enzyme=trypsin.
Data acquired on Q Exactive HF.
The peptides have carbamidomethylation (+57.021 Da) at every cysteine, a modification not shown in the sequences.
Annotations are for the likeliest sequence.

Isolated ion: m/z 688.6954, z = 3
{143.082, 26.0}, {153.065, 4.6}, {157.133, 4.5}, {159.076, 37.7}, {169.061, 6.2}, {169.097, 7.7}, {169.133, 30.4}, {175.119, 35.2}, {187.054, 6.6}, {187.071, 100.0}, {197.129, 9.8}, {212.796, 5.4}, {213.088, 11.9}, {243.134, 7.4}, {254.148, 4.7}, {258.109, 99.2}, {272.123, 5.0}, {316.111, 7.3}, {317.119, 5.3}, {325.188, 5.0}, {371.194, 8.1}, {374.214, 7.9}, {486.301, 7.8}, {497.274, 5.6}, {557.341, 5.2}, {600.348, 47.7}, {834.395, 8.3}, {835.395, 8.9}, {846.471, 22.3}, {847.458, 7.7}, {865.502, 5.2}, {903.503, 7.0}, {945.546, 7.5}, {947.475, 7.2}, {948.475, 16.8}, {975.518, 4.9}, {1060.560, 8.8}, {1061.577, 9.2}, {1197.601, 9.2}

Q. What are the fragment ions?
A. 175.119 (y1), 486.301 (y4), 557.341 (y5), 846.471 (y8), 945.546 (y9), 1060.560 (y10), 1197.601 (y11), 847.458 (y17++), 187.071 (b2), 258.109 (b3), 371.194 (b4), 169.061 (b2-H2O), 159.076 (a2), 143.082 (AA internal), 169.097 (AP internal), 169.133 (PV-CO internal), 197.129 (PV internal), 254.148 (PVG internal), 497.274 (PVGTAA internal)

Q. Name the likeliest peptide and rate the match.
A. DAALPVGTAAHDVSTTAPLTR
Probability: 0.99

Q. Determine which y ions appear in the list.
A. y1, y4, y5, y8, y9, y10, y11 and y17.

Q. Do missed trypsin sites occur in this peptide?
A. Zero.

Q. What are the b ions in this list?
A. b2, b3 and b4.